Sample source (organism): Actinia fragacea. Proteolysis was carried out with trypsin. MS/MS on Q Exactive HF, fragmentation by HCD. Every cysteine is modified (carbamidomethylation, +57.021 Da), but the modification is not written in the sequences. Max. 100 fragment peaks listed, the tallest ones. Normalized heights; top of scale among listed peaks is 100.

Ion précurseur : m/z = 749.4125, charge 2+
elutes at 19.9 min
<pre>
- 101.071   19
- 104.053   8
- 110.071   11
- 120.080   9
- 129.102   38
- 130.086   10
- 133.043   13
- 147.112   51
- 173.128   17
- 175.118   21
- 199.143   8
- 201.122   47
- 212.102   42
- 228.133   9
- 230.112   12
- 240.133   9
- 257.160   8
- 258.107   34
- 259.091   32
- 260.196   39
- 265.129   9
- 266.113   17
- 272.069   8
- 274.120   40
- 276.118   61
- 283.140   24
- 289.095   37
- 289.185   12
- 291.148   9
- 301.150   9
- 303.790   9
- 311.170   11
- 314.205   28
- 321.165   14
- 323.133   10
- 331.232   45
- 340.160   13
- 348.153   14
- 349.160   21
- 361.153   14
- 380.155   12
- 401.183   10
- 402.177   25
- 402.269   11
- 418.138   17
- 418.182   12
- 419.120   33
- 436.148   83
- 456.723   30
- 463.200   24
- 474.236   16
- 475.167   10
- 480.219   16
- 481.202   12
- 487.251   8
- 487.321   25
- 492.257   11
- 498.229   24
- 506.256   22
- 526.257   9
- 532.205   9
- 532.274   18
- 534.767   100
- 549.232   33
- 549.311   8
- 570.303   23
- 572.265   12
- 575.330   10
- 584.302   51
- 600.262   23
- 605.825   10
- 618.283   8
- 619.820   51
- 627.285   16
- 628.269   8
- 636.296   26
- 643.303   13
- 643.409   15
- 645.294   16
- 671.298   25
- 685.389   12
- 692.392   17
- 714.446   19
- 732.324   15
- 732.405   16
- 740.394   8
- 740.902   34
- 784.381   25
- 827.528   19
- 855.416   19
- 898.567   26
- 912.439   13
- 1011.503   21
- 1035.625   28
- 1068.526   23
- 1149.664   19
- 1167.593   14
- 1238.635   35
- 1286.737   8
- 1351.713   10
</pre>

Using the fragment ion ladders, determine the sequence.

Neutral mass 1496.810 Da (precursor m/z 749.4125, 2+).

The y series goes from the C-terminus, and its starting value is water plus a proton (19.018):
y1 147.112: +128.094 = K
y2 260.196: +113.084 = L/I
y3 331.232: +71.036 = A
y(n) 487.321: +156.089 = a mass that would fit R, or G + V
y(n) 643.409: +156.088 = a mass that would fit R, or G + V
y(n) 714.446: +71.037 = A
y(n) 827.528: +113.082 = L/I
y(n) 898.567: +71.039 = A
y(n) 1035.625: +137.058 = H
y(n) 1149.664: +114.039 = N
y(n) 1286.737: +137.073 = H
Last y ion to whole peptide (MH+): 211.08 = a mass that would fit N + P

We read the b series from the N-terminus, starting from a proton (1.007):
b(n) 212.102: +211.095 = a mass that would fit N + P
b(n) 349.160: +137.058 = H
b(n) 463.200: +114.040 = N
b(n) 600.262: +137.062 = H
b(n) 671.298: +71.036 = A
b(n) 784.381: +113.083 = L/I
b(n) 855.416: +71.035 = A
b(n) 912.439: +57.023 = G
b(n) 1011.503: +99.064 = V
b(n) 1068.526: +57.023 = G
b(n) 1167.593: +99.067 = V
b(n) 1238.635: +71.042 = A
b(n) 1351.713: +113.078 = L/I
MH+ minus water minus the last b ion: 128.09 = K

From these steps alone: <211.095>HNHALAGVGVALK. L is written for L/I.

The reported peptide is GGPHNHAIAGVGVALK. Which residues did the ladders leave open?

The gap of 211.095 is GGP, calculated 211.096.
Its calculated mass is 1496.821 Da, and the precursor gives 1496.810.

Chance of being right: 0.99
Peak annotations:
y1: 147.112
y2: 260.196
y3: 331.232
y5: 487.321
y7: 643.409
y8: 714.446
y9: 827.528
y10: 898.567
y11: 1035.625
y12: 1149.664
y13: 1286.737
y14²⁺: 692.392
b3: 212.102
b4: 349.160
b5: 463.200
b6: 600.262
b7: 671.298
b8: 784.381
b9: 855.416
b10: 912.439
b10²⁺: 456.723
b11: 1011.503
b11²⁺: 506.256
b12: 1068.526
b12²⁺: 534.767
b13: 1167.593
b13²⁺: 584.302
b14: 1238.635
b14²⁺: 619.820
b15: 1351.713
y1-H2O: 129.102
y1-NH3: 130.086
y3-NH3: 314.205
b12-NH3²⁺: 526.257
a4: 321.165
a6: 572.265
a7: 643.303
precursor-NH3²⁺: 740.902
internal AGV: 228.133
immonium H: 110.071